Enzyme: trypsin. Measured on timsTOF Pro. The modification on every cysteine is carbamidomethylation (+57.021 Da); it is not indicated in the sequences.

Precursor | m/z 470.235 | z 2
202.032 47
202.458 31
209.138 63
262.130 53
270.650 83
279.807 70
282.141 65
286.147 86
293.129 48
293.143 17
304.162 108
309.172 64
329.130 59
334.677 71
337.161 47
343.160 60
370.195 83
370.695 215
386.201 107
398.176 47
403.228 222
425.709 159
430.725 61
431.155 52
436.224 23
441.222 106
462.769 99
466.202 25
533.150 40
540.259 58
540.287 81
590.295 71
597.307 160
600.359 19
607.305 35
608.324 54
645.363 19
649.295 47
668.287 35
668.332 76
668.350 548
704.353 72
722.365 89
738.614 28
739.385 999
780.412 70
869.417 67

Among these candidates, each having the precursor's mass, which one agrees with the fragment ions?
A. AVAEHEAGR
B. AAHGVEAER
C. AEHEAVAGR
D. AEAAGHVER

D - AEAAGHVER.

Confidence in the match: very strong, 99%
Ion assignments: 739.385 = y7 | 668.350 = y6 | 403.228 = y3 | 597.307 = y5 | 425.709 = y8-H2O++ | 304.162 = y2 | 386.201 = y3-NH3 | 722.365 = y7-NH3 | 286.147 = y2-H2O | 270.650 = y4++ | 370.195 = y7++ | 540.287 = y4 | 334.677 = y6++ | 343.160 = b4 | 262.130 = y4-NH3++ | 337.161 = int AAGH